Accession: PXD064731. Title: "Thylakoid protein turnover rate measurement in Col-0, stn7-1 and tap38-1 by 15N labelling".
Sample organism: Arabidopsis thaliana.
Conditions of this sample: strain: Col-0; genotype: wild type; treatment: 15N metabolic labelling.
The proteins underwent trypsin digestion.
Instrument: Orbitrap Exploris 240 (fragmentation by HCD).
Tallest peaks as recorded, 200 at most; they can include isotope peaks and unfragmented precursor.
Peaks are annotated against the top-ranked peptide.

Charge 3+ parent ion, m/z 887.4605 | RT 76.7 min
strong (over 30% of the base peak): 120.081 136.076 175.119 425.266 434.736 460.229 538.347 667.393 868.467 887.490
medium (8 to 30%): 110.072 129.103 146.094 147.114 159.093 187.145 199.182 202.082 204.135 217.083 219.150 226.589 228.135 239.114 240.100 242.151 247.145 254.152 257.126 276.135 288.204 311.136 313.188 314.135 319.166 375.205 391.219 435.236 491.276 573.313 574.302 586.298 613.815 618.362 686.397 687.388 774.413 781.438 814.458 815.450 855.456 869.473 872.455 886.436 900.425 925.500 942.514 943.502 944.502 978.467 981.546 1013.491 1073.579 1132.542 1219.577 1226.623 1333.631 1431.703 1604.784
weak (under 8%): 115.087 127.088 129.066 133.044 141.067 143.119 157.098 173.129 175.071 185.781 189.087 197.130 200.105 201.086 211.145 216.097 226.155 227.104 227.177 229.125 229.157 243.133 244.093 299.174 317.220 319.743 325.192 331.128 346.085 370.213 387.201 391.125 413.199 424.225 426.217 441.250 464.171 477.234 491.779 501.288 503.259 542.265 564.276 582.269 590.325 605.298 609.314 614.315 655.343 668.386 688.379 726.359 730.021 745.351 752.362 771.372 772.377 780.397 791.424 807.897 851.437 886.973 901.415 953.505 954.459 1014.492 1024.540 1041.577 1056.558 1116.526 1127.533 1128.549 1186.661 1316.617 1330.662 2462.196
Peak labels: 175.119 -> y1+ +R | 288.204 -> y2+ +L | 425.266 -> y3+ +H | 538.347 -> y4+ +L | 667.393 -> y5+ +E | 781.438 -> y6+ +N | 391.219 -> y6++ | 868.467 -> y7+ +S | 434.736 -> y7++ | 981.546 -> y8+ +L | 491.276 -> y8++ | 1132.542 -> y9+ +C(+47.98) | 1219.577 -> y10+ +S | 1333.631 -> y11+ +N | 1604.784 -> y14+ +GTL | 247.145 -> b2+ +VF | 375.205 -> b3+ +Q | 503.259 -> b4+ +Q | 574.302 -> b5+ +A | 687.388 -> b6+ +L | 815.450 -> b7+ +Q | 872.455 -> b8+ +G | 943.502 -> b9+ +A | 325.192 -> y5-H2O++ | 851.437 -> y7-NH3+ | 426.217 -> y7-NH3++ | 1316.617 -> y11-NH3+ | 978.467 -> y18-H2O++ | 925.500 -> b9-H2O+ | 219.150 -> a2+ | 129.066 -> int. GA | 200.105 -> int. QA | 202.082 -> int. NS | 216.097 -> int. NE-CO | 228.135 -> int. LN | 242.151 -> int. LQ | 243.133 -> int. EL | 244.093 -> int. NE | 257.126 -> int. QQ | 276.135 -> int. FQ | 299.174 -> int. LQG | 313.188 -> int. QAL | 331.128 -> int. SNE | 441.250 -> int. QQAL | 110.072 -> imm(H) | 120.081 -> imm(F) | 435.236 -> y7++ M+1 | 491.779 -> y8++ M+1 | 869.473 -> y7+ M+1 | 944.502 -> b9+ M+1
Top candidate: VFQQALQGAIGTLNSC(+47.98)LSNELHLR
Confidence: 0.90
PTMs: trioxidation on C16; Chemical formula: C113H186N34O38S; Precursor mass error: +7.8 ppm; Explained intensity: 50%; Bonds covered: 20 of 23; From protein: ATP synthase subunit b, chloroplastic (atpF, P56759); Location: 144-167; Protein's organism: Arabidopsis thaliana